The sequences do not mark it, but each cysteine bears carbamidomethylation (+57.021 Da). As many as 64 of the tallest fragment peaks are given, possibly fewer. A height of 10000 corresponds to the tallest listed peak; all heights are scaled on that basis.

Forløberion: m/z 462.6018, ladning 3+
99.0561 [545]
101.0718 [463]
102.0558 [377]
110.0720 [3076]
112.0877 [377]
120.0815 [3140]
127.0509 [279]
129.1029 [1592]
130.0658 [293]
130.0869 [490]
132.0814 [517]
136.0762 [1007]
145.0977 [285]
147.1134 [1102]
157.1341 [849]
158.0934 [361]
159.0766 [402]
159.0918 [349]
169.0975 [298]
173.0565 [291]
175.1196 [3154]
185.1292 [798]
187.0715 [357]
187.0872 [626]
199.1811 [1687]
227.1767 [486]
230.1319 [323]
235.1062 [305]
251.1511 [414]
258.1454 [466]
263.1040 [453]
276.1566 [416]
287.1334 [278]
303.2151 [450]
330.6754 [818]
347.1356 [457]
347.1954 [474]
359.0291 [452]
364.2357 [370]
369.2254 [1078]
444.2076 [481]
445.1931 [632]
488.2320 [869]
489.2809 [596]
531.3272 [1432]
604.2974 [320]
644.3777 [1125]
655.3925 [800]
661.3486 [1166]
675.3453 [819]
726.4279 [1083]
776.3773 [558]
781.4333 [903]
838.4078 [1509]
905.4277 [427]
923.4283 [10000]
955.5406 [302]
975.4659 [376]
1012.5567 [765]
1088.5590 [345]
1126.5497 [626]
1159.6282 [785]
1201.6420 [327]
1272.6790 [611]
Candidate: ILFGTQAGTKPPR
Match confidence: very high
Modifications: none
Theoretical neutral mass: 1384.7827 Da
Precursor mass error: +0.6 ppm
Bonds covered: 7 of 12
Measured neutral mass: 1384.784 Da
Marked peaks: 175.1196 y1; 369.2254 y3; 655.3925 y6; 726.4279 y7; 955.5406 y9; 1012.5567 y10; 1159.6282 y11; 227.1767 b2; 158.0934 y1-NH3; 199.1811 a2; 101.0718 immonium Q; 112.0877 immonium R-NH3; 120.0815 immonium F

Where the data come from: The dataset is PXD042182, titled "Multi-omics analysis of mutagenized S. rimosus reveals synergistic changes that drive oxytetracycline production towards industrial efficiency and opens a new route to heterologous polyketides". The specimen is from Streptomyces rimosus subsp. rimosus. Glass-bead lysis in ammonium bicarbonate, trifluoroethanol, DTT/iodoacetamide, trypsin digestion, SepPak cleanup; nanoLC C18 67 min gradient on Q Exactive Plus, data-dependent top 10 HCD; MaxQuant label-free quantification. Experimental condition: material: cells. The peptides come from proteins digested with trypsin. The software merged each recognised isotope cluster into one peak at charge 1.